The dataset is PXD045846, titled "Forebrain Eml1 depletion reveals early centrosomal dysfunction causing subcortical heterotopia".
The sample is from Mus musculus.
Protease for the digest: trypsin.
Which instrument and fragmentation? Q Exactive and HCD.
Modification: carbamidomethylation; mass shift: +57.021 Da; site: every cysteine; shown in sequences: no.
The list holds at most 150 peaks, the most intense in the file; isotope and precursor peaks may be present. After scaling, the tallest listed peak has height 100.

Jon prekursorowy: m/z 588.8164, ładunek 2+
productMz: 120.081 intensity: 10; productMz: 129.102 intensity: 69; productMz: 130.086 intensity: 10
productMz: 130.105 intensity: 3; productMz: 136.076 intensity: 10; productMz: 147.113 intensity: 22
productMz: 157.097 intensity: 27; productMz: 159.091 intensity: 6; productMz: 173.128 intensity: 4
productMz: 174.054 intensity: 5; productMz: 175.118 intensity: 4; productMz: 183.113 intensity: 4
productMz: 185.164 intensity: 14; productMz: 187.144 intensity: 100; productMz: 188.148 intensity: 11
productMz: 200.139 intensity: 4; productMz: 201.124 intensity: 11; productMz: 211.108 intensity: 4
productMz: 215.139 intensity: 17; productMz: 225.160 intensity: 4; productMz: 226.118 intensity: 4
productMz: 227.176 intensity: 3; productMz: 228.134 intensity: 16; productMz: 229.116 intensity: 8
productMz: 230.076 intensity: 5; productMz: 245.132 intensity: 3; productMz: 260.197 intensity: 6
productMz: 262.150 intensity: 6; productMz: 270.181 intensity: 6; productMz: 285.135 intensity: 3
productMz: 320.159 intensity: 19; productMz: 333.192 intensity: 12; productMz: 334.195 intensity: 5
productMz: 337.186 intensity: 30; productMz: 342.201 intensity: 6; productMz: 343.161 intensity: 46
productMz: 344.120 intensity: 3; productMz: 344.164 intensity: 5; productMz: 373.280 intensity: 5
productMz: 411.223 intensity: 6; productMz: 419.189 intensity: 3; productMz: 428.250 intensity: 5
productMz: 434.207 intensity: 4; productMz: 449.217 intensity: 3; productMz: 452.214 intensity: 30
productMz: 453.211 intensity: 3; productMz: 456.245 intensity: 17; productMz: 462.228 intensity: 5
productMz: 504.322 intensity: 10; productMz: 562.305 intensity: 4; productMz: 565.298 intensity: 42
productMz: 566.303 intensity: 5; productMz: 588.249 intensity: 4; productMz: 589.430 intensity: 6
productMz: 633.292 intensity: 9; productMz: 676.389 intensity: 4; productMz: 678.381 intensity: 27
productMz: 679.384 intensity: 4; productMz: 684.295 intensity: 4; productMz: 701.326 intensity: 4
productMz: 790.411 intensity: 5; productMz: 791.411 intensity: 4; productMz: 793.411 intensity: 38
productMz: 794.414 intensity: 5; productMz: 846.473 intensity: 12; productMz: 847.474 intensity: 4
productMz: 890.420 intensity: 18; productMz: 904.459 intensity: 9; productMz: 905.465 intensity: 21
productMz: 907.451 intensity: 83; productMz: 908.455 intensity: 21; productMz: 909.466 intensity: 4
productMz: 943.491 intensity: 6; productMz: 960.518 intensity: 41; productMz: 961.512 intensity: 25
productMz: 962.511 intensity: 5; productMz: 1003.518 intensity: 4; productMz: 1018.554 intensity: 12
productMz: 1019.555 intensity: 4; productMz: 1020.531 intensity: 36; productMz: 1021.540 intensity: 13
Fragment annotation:
147.11,y1
337.19,y2
452.21,y3
565.30,y4
678.38,y5
793.41,y6
907.45,y7
1020.53,y8
157.10,b2
270.18,b3
130.09,y1-NH3
320.16,y2-NH3
434.21,y3-H2O
890.42,y7-NH3
129.10,a2
200.14,IN-CO internal
201.12,DI-CO internal
227.18,IL internal
228.13,IN internal
229.12,DI internal
230.08,ND internal
342.20,DIL internal
343.16,IND internal
419.19,LDW(kyn) internal
456.25,INDI internal
159.09,imm W
130.11,a2 M+1
344.16,IND internal M+1
566.30,y4 M+1
679.38,y5 M+1
794.41,y6 M+1
908.46,y7 M+1
909.47,y7 M+2
1021.54,y8 M+1
Top hit: GVINDILDW(kyn)K, probability 90%
Modified residues: oxidation to kynurenine on W9 | Calculated mass: 1175.6186 Da | Error: -0.3 ppm | Bond coverage: 8 of 9 | From protein: Acetyl-CoA carboxylase 1 (Acaca, Q5SWU9) | Residues: 2199-2208 | Stretches of unproven order: G1-V2